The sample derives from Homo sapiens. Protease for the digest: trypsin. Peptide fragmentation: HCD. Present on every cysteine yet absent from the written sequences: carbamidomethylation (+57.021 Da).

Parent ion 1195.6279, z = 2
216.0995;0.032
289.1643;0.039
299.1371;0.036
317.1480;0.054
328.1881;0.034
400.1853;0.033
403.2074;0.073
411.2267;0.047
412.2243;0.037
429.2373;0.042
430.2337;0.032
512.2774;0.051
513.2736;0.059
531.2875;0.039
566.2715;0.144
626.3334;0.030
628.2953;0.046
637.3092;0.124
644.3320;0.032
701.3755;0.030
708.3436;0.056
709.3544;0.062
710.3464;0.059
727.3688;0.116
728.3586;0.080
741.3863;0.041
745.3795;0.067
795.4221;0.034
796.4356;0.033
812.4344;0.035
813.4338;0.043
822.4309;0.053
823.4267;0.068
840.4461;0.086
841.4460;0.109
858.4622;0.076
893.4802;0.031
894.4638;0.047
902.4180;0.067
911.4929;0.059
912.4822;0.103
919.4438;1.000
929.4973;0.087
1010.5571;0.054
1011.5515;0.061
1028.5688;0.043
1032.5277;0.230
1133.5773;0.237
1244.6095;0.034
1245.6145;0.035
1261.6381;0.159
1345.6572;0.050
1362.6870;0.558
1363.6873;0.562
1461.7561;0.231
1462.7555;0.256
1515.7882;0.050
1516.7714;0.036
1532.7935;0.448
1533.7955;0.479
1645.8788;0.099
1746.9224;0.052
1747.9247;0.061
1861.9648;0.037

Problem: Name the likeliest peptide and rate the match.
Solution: VN[Deamidated]LTTNTIAVTQTLPNAAYNNR (99%)

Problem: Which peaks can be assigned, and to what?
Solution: 919.4438 [y8]; 1363.6873 [y12 13C]; 1362.6870 [y12]; 1533.7955 [y14 13C]; 1532.7935 [y14]; 1462.7555 [y13 13C]; 1133.5773 [y10]; 1461.7561 [y13]; 1032.5277 [y9]; 1261.6381 [y11]; 566.2715 [y4]; 637.3092 [y5]; 727.3688 [b7-H2O]; 1645.8788 [y15]; 929.4973 [b9]; 840.4461 [b8-H2O]; 858.4622 [b8]; 403.2074 [y3]; 745.3795 [b7]; 902.4180 [y8-NH3]; 1747.9247 [y16 13C]; 1011.5515 [b10-NH3]; 911.4929 [b9-H2O]; 708.3436 [y6]; 317.1480 [int TTN]; 1010.5571 [b10-H2O]; 1746.9224 [y16]; 512.2774 [b5-H2O]; 1345.6572 [y12-NH3]; 411.2267 [b4-H2O]; 1028.5688 [b10]; 429.2373 [b4]; 289.1643 [y2]; 299.1371 [int TTN-H2O]; 1245.6145 [y11-NH3 13C]; 1244.6095 [y11-NH3]; 328.1881 [b3]; 216.0995 [int TN]; 430.2337 [int LTTN]; 644.3320 [b6]

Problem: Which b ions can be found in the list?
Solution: b3, b4, b6, b7, b8, b9 and b10.

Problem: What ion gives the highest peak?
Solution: mz=919.4438; ion=y8; description=the last 8 residues (PNAAYNNR), charge 1+